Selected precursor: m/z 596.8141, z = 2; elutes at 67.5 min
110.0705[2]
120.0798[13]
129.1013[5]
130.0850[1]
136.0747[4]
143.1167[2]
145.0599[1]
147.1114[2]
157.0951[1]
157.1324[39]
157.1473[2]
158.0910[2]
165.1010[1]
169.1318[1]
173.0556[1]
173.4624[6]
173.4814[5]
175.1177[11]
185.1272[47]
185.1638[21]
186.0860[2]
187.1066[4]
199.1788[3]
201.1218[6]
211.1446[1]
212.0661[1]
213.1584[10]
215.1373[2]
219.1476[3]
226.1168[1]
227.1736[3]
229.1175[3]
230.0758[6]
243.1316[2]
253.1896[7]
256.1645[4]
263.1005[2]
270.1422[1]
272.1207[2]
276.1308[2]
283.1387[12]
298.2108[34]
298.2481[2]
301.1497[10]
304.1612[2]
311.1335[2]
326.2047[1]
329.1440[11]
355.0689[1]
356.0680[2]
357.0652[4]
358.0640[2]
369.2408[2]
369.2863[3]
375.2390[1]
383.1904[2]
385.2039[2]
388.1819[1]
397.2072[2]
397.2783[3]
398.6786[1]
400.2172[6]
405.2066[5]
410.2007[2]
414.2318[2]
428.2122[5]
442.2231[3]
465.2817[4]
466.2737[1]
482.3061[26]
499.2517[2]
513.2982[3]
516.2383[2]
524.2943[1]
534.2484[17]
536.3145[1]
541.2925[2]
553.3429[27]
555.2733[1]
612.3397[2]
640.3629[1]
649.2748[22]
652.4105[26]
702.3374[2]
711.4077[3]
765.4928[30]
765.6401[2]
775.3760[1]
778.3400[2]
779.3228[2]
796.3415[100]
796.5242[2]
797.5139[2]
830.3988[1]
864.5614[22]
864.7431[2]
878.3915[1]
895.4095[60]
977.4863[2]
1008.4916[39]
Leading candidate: ALLVFDETER
How sure: very strong, 99%
Mods: none; Molecular formula: C53H85N13O18; Theoretical neutral mass: 1191.6136 Da; Precursor mass error: +0.1 ppm; Explained intensity: 58%; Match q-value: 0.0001; Residues the ladder does not order: A1-L2
Assignments: imm. F 120.0798; a2 157.1324; y1-NH3 158.0910; y1 175.1177; b2 185.1272; int LV-CO 185.1638; int LL-CO 199.1788; int LV 213.1584; int LL 227.1736; int FD 263.1005; b3 298.2108; y2 304.1612; a4 369.2863; y3-NH3 388.1819; b4 397.2783; y6++ 398.6786; y3 405.2066; y4-H2O 516.2383; y4 534.2484; y5 649.2748; y6-NH3 779.3228; y6 796.3415; y7-NH3 878.3915; y7 895.4095; y8 1008.4916
Apparently also in the isolation window: GDGVVLVAPPLR/2 at m/z 596.86, with b2 173.0556; b3 230.0758; b4 329.1440; b5 428.2122; y4 482.3061; b6 541.2925; y5 553.3429; b7 640.3629; y6 652.4105; y7 765.4928; y8 864.5614

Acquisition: Sample origin: Labeo rohita. Enzymatic digestion was performed using trypsin. Acquisition: HCD on Orbitrap Fusion.